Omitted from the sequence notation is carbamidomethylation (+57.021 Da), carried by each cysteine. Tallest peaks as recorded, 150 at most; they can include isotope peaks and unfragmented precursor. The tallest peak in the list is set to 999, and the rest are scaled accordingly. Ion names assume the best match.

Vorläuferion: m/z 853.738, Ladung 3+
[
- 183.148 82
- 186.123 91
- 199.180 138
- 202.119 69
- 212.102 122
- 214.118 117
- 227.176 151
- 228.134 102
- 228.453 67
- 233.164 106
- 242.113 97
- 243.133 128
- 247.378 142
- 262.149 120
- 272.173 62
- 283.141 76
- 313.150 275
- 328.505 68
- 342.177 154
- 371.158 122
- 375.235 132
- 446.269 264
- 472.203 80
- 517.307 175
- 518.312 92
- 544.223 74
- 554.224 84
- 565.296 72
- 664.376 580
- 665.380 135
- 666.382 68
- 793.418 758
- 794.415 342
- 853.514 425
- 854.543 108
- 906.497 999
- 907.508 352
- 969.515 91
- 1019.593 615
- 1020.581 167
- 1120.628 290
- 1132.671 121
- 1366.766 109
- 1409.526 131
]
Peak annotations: 262.149 (y2 +SR), 375.235 (y3 +L), 446.269 (y4 +A), 517.307 (y5 +A), 664.376 (y6 +F), 793.418 (y7 +E), 906.497 (y8 +L), 1019.593 (y9 +I), 1132.671 (y10 +L), 242.113 (b3-H2O), 371.158 (b4-H2O), 472.203 (b5-H2O), 1409.526 (b14-H2O), 199.180 (int. LI-CO), 227.176 (int. LI), 243.133 (int. LE), 518.312 (y5+i), 665.380 (y6+i), 666.382 (y6+2i), 794.415 (y7+i), 907.508 (y8+i)
Interpretation: TGTETDTCTACAGTLILEFAALSR (0.90)
Modified residues: only the fixed ones; Formula: C106H175N29O40S2; Explained intensity: 65%; Backbone bonds with an ion: 9 of 23; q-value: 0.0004; Protein's organism: Homo sapiens; Precursor neutral mass: 2558.192 Da

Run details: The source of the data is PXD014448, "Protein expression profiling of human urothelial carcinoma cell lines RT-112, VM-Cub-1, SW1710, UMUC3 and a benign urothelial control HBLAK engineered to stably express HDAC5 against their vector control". The origin of the sample is Homo sapiens. Sample conditions: strain: HBLAK; material: cultured cells; genotype: empty vector control; health: benign urothelial; medium: CnT-Prime epithelial culture medium. Proteins were digested with trypsin. Acquisition: HCD on Q Exactive.